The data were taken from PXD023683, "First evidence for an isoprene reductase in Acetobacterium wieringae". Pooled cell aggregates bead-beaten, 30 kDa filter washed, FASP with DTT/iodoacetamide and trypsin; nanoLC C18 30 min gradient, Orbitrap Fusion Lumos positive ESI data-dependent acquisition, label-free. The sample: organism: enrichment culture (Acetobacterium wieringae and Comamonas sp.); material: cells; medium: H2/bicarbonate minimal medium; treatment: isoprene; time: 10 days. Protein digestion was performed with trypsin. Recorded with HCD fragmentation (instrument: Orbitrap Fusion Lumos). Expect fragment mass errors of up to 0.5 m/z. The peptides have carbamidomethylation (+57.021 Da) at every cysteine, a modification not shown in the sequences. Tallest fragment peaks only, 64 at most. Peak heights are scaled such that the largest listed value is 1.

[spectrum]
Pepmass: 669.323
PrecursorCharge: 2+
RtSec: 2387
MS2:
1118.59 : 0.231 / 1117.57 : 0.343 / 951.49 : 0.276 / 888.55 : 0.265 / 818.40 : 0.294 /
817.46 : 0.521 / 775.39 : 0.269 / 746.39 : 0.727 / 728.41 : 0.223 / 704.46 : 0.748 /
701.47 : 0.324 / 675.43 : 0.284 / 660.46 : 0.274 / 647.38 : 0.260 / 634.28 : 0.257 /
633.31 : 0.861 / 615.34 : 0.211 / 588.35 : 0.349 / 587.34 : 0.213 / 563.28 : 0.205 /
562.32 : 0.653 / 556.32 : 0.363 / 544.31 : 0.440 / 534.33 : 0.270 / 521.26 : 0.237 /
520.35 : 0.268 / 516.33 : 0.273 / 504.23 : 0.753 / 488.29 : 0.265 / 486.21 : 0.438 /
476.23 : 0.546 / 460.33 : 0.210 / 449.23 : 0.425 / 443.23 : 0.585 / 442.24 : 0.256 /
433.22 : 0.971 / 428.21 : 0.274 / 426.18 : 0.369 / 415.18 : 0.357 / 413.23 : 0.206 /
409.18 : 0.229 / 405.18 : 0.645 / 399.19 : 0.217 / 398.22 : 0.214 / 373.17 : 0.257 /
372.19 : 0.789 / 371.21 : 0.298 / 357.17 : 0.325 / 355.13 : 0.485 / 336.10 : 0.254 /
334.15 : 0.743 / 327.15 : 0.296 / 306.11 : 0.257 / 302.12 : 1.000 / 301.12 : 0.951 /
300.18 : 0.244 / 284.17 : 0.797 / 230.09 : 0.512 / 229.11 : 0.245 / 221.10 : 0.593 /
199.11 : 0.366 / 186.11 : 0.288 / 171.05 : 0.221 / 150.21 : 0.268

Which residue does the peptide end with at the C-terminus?
Methionine, symbol M.

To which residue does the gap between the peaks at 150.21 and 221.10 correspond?
The difference is 70.89, which corresponds to alanine (A), residue mass 71.04.

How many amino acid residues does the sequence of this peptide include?
Residues: 13.

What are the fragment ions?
{"y1+": 150.21, "y2+": 221.10, "y3+": 336.10, "y5+": 521.26, "b2+": 171.05, "b3+": 334.15, "b5+": 562.32, "b6+": 675.43, "b7+": 746.39, "b8+": 817.46, "b9+": 888.55, "b11+": 1117.57, "b5-H2O+": 544.31, "b7-H2O+": 728.41, "a3+": 306.11, "a5+": 534.33, "a6+": 647.38, "precursor-H2O++": 660.46, "b5+ 13C": 563.28, "b8+ 13C": 818.40, "b11+ 13C": 1118.59}

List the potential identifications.
  IGYLDLAAANDAM, 0.99

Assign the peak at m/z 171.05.
m/z 171.05 is due to b2+, that is, the first 2 residues (IG), charge 1+.

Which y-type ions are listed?
y1, y2, y3 and y5.